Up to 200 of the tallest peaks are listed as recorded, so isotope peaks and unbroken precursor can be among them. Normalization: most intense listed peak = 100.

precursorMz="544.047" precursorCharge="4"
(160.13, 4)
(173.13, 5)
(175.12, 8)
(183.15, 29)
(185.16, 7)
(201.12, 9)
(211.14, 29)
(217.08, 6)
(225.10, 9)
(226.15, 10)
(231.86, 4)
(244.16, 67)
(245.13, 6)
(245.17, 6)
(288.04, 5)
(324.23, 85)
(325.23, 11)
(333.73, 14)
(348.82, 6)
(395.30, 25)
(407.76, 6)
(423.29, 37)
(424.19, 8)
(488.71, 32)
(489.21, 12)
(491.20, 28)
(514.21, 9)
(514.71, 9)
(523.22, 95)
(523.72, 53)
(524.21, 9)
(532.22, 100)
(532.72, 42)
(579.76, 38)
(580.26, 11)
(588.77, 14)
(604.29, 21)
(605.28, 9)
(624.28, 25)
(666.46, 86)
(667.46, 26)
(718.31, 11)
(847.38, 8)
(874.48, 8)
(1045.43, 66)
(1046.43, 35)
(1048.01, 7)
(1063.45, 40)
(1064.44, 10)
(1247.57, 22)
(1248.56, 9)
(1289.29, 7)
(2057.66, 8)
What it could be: {"SHEHINEESLALFPLLVPK": 0.99}
Modified residues: none | Molecular formula: C100H157N25O29 | Intensity explained: 84% | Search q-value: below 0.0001 | From protein: NADH dehydrogenase [ubiquinone] 1 alpha subcomplex assembly factor 3 (MEDL_40076, A0A8S3T0F1) | Position in protein: 84-102 | Taxon: Mytilus edulis | Residues the ladder does not order: S1-H2, E3-H4, N6-E7, L12-F13, P14-V17, P18-K19
Marked peaks: 173.13: int(SL-CO), 183.15: int(PL-CO), 201.12: int(SL), 211.14: int(PL), 217.08: int(ES), 225.10: b2, 226.15: y2-H2O, 244.16: y2, 245.13: int(FP), 245.17: y2 isotope, 324.23: int(PLL), 325.23: int(PLL) isotope, 333.73: y6 2+, 424.19: b7 2+, 488.71: b8 2+, 489.21: b8 2+ isotope, 491.20: b4, 523.22: b9-H2O 2+, 523.72: b9-H2O 2+ isotope, 532.22: b9 2+, 532.72: b9 2+ isotope, 579.76: b10-H2O 2+, 580.26: b10-H2O 2+ isotope, 588.77: b10 2+, 604.29: b5, 624.28: b11 2+, 666.46: y6, 667.46: y6 isotope, 847.38: b7, 1045.43: b9-H2O, 1046.43: b9-H2O isotope, 1063.45: b9, 1247.57: b11

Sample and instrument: The biological material was derived from Mytilus edulis. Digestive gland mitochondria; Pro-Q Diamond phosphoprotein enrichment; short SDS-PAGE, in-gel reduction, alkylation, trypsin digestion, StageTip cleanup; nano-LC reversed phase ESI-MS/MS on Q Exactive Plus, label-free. Sample conditions: material: digestive gland mitochondria; extract: phosphoprotein enrichment; treatment: normoxic control. The proteins had been digested by trypsin.